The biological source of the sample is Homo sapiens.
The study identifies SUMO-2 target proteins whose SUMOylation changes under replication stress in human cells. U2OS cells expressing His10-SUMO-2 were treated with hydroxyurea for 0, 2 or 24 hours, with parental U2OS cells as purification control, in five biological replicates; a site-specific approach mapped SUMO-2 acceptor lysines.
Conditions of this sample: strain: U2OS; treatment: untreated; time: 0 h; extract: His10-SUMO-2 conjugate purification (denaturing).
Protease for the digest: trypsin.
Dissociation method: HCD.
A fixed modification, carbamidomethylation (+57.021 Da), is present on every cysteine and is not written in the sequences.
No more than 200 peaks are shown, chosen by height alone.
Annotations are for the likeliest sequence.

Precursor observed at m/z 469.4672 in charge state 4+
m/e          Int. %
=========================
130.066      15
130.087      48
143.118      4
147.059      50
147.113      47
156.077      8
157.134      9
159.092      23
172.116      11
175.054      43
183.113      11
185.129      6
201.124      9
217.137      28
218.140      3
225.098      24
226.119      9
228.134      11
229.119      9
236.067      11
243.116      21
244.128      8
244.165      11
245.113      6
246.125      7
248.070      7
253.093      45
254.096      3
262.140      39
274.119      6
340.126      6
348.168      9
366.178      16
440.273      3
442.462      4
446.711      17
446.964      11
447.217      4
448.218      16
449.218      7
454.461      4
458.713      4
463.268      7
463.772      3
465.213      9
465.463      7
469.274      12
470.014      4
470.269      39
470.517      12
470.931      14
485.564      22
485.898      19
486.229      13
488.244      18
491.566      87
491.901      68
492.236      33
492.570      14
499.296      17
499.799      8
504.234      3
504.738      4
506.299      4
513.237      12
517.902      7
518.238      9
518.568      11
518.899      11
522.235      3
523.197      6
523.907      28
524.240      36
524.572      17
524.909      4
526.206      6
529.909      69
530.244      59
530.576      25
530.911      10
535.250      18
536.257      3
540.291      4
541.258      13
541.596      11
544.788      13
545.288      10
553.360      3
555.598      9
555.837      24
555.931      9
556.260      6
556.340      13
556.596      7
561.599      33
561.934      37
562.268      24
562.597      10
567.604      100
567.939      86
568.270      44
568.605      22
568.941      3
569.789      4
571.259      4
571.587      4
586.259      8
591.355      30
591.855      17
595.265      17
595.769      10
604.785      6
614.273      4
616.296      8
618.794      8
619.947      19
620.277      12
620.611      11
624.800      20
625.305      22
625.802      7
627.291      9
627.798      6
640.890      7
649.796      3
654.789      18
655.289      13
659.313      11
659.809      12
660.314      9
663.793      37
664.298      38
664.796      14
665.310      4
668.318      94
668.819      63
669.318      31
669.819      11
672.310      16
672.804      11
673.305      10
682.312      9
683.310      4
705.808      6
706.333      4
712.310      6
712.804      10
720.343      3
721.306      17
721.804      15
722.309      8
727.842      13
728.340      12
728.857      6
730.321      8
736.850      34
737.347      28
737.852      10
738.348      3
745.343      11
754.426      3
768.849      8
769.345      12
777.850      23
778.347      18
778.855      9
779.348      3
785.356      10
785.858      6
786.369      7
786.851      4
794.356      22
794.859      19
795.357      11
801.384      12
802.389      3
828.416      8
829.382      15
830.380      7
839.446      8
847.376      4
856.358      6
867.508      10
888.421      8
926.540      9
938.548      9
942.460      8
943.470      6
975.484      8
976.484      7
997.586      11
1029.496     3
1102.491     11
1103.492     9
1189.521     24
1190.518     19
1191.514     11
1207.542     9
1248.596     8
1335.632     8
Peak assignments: 147.113 = y1 +K, 262.140 = y2 +D, 448.218 = y3 +W, 535.250 = y4 +S, 672.310 = y5 +H, 828.416 = y6 +R, 975.484 = y7 +F, 488.244 = y7^2, 544.788 = y8^2 +L, 1248.596 = y9 +C, 624.800 = y9^2, 1335.632 = y10 +S, 668.318 = y10^2, 736.850 = y11^2 +H, 491.566 = y11^3, 794.356 = y12^2 +D, 529.909 = y12^3, 567.604 = y13^3 +L, 175.054 = b1 +[Carbamyl]-M, 130.087 = y1-NH3, 244.128 = y2-H2O, 245.113 = y2-NH3, 659.313 = y10-H2O^2, 659.809 = y10-NH3^2, 727.842 = y11-H2O^2, 785.356 = y12-H2O^2, 705.808 = b11-NH3^2, 856.358 = b13-NH3^2, 147.059 = a1, 465.213 = precursor-NH3^4, 201.124 = internal LD-CO, 225.098 = internal HS, 229.119 = internal LD, 246.125 = internal SW-CO, 248.070 = internal SC, 253.093 = internal DH, 274.119 = internal SW, 340.126 = internal DHS, 366.178 = internal LDH, 526.206 = internal HSWD, 159.092 = immonium W, 254.096 = internal DH isotope, 449.218 = y3 isotope, 465.463 = precursor-NH3^4 isotope, 491.901 = y11^3 isotope, 492.236 = y11^3 2nd isotope, 492.570 = y11^3 3rd isotope, 530.244 = y12^3 isotope, 530.576 = y12^3 2nd isotope, 530.911 = y12^3 3rd isotope, 536.257 = y4 isotope, 545.288 = y8^2 isotope, 567.939 = y13^3 isotope, 568.270 = y13^3 2nd isotope, 568.605 = y13^3 3rd isotope, 625.305 = y9^2 isotope, 625.802 = y9^2 2nd isotope, 660.314 = y10-NH3^2 isotope, 668.819 = y10^2 isotope, 669.318 = y10^2 2nd isotope, 669.819 = y10^2 3rd isotope, 728.340 = y11-H2O^2 isotope, 737.347 = y11^2 isotope, 737.852 = y11^2 2nd isotope, 738.348 = y11^2 3rd isotope, 785.858 = y12-H2O^2 isotope, 794.859 = y12^2 isotope, 795.357 = y12^2 2nd isotope, 976.484 = y7 isotope
Peptide: [Carbamyl]-MLDHSCLFRHSWDK (0.99)
Mods: carbamylation on the N-terminus; Elemental formula: C81H119N25O23S2; Monoisotopic mass: 1873.8352 Da; Bonds covered: 13 of 13; Protein: Zinc finger CCHC domain-containing protein 7 (ZCCHC7, Q8N3Z6); Location: 291-304; Species: Homo sapiens; Precursor neutral mass: 1873.840 Da; Stretches of unproven order: none
Probably co-isolated: GAVAIADAIRGGLPK (3+, m/z 470.28): 228.134 = b3, 244.165 = y2, 926.540 = y9, 938.548 = b10, 997.586 = y10